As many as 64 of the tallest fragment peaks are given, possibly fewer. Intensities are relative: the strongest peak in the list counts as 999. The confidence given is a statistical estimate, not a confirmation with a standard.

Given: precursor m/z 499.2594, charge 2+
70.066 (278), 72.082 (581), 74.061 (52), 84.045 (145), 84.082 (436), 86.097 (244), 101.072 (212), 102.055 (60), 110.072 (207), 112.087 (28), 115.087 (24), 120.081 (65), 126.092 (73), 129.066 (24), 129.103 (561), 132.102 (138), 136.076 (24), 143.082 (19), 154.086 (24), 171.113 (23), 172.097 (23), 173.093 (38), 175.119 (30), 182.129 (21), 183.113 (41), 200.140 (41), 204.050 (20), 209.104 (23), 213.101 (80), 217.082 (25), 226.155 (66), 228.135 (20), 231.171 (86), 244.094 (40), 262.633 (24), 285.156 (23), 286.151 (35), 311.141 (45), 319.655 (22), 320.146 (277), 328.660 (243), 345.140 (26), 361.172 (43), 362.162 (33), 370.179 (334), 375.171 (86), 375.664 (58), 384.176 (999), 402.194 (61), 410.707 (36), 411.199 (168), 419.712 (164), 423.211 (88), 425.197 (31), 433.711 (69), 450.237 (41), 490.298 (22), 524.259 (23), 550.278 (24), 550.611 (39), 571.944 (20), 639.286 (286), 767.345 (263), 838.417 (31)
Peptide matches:
- REHTDQVL	probable, 95%
Mods: none; Molecular formula: C41H68N14O15; Calculated monoisotopic mass: 996.4989 Da; Error: +5.4 ppm; Share of listed intensity explained: 57%; Source protein: F-box/WD repeat-containing protein 5 (FBXW5, Q969U6); Species: Homo sapiens; Order taken from the database: R1-E2
Ion assignments: {"b6++": 384.176, "V immonium": 72.082, "b5": 639.286, "b5++": 320.146, "b6": 767.345, "L/I immonium": 86.097, "Q immonium": 101.072, "H immonium": 110.072, "E-H2O immonium": 84.045, "y1": 132.102, "b3": 423.211, "y2": 231.171, "b6-H2O++": 375.171, "b7++": 433.711, "E immonium": 102.055, "b6-NH3++": 375.664, "T immonium": 74.061, "b5-H2O++": 311.141, "internal QV-CO": 200.140, "internal DQ": 244.094, "b2": 286.151, "b7-NH3++": 425.197, "R-NH3 immonium": 112.087, "internal TDQ": 345.140, "internal TD": 217.082, "b4++": 262.633, "b4": 524.259, "internal QV": 228.135}

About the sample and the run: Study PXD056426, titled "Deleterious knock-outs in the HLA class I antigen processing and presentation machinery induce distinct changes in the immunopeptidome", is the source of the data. Source organism: Homo sapiens. Sample conditions: strain: HAP1; material: cultured cells; extract: HLA class I immunopeptides (W6/32 immunoprecipitation). Digestion enzyme: none used. Spectra were acquired by HCD fragmentation; the instrument was Q Exactive HF.